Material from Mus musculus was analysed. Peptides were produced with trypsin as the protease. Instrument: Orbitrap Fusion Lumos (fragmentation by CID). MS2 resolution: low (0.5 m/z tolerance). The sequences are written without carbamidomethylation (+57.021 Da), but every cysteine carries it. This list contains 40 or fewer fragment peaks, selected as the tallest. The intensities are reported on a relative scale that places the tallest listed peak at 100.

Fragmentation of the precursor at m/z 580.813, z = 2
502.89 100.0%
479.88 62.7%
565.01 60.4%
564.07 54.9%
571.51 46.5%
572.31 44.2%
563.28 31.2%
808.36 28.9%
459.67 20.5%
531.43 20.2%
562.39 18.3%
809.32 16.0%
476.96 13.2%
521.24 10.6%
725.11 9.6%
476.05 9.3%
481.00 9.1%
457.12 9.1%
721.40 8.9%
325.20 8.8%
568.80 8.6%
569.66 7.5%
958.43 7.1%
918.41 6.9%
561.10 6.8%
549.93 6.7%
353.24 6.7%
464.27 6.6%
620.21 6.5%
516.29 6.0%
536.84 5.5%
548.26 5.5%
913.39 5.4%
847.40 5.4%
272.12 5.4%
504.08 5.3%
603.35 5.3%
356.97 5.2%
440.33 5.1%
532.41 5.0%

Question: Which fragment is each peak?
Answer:
464.27: y4
521.24: y5 +G
620.21: y6 +V
721.40: y7 +T
808.36: y8 +S
502.89: y10^2 +PV
531.43: y11^2 +G
353.24: b4
440.33: b5 +S
603.35: y6-17
325.20: a4
571.51: prec-18^2
809.32: y8 13C

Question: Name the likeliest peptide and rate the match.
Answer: VGPVSTVGTTDK [near certain]